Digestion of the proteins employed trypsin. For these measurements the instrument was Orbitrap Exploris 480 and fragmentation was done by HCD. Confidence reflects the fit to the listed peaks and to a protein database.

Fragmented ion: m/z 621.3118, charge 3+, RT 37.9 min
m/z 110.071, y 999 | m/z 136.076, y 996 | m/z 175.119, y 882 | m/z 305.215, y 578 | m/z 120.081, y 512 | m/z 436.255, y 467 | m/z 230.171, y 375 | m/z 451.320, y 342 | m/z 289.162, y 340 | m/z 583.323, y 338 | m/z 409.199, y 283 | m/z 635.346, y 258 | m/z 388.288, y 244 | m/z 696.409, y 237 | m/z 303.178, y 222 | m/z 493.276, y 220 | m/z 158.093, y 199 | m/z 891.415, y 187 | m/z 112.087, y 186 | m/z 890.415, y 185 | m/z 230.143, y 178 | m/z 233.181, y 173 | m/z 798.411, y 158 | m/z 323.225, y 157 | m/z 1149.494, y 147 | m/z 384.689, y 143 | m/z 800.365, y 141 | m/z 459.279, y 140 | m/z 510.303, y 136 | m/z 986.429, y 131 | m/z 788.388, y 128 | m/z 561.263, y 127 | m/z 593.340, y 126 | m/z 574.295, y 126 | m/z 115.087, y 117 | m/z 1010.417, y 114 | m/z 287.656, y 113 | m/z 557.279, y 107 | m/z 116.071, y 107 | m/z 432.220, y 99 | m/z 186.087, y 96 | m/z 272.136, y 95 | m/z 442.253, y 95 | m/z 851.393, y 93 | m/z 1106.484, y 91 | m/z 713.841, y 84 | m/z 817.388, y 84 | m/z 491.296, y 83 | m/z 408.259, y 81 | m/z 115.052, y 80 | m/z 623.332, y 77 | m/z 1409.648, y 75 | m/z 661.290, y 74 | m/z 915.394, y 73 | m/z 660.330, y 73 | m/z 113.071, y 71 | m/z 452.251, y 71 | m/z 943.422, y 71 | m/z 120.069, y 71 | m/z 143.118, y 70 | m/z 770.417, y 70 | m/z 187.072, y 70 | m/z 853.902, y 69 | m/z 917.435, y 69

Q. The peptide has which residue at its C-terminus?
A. R, that is, arginine.

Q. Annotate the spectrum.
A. 175.12 [y1+], 303.18 [y3+], 459.28 [y4+], 230.14 [y4++], 287.66 [y5++], 817.39 [y7+], 409.20 [y7++], 713.84 [y12++], 436.26 [b1+], 583.32 [b2+], 696.41 [b3+], 158.09 [y1-NH3+], 442.25 [y4-NH3+], 557.28 [y5-NH3+], 800.37 [y7-NH3+], 915.39 [y8-NH3+], 986.43 [y9-NH3+], 1149.49 [y10-NH3+], 1409.65 [y12-NH3+], 408.26 [a1+], 187.07 [internal-AD], 272.14 [internal-DR], 112.09 [immonium R-NH3], 120.08 [immonium F], 136.08 [immonium Y], 305.22 [intact tag]

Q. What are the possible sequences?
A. {"(+304.21)-MFLYADNEDRAGR": "high, 99%"}